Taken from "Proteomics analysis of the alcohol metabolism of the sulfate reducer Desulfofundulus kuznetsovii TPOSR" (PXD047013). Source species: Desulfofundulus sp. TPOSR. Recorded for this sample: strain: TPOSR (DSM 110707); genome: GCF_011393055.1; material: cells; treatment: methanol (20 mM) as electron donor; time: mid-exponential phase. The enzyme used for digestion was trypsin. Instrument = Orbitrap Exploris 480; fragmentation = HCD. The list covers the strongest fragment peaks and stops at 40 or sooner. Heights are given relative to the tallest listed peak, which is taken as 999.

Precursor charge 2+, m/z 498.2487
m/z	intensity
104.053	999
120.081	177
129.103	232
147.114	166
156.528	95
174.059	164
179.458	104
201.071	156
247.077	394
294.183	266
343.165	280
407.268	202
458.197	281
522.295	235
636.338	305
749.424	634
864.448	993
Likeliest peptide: MDLNDLFK
Chance of being right: 99%
Runners-up: none found
Monoisotopic mass: 994.4794 Da; Error: +3.5 ppm; Specificity: one end was not made by the enzyme
Peak annotations: 104.05 -> imm. M | 120.08 -> imm. F | 129.10 -> y1-H2O+ | 147.11 -> y1+ | 247.08 -> b2+ | 294.18 -> y2+ | 343.17 -> DLN internal | 407.27 -> y3+ | 522.30 -> y4+ | 636.34 -> y5+ | 749.42 -> y6+ | 864.45 -> y7+